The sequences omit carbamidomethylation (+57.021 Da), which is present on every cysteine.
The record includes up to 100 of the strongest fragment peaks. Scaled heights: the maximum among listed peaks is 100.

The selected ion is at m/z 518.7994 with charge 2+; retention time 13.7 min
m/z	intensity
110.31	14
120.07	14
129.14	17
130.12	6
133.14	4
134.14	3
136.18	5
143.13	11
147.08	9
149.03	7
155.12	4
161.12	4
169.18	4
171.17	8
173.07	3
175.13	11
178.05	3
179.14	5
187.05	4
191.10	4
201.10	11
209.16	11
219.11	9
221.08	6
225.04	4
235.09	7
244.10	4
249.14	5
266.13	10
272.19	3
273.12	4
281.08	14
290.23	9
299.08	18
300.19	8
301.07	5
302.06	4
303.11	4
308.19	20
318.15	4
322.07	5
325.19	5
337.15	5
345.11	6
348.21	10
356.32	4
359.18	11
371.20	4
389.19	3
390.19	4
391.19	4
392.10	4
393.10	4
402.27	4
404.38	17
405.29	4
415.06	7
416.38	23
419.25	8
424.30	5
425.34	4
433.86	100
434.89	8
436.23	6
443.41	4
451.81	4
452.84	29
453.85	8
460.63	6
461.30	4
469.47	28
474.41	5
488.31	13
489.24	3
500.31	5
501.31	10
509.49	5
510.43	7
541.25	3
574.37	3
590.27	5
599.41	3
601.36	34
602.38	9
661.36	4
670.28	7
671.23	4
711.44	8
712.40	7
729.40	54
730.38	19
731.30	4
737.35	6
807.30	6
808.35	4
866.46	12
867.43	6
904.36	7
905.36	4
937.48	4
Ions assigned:
m/z 433.86: y7++
m/z 729.40: y6
m/z 601.36: y5
m/z 308.19: b3
m/z 730.38: y6 isotope
m/z 488.31: y4
m/z 866.46: y7
m/z 175.13: y1
m/z 143.13: a2
m/z 290.23: b3-H2O
m/z 171.17: b2
m/z 419.25: b4-NH3
m/z 711.44: y6-H2O
m/z 436.23: b4
m/z 867.43: y7 isotope
m/z 489.24: y4 isotope
Best hit: LGHQLAEIR
How sure: 0.98
Modified residues: none
Formula: C45H77N15O13
Theoretical neutral mass: 1035.5825 Da
Mass error: +1.7 ppm
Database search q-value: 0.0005
Species: Homo sapiens
Neutral mass: 1035.584 Da
Stretches of unproven order: L1-G2, A6-I8

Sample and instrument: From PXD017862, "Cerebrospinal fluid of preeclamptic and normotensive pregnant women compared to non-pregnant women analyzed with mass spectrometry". Origin (species): Homo sapiens. Enzymatic digestion was performed using trypsin. Source instrument: Orbitrap Fusion Lumos. Fragment masses are of low resolution, good to about 0.5 m/z.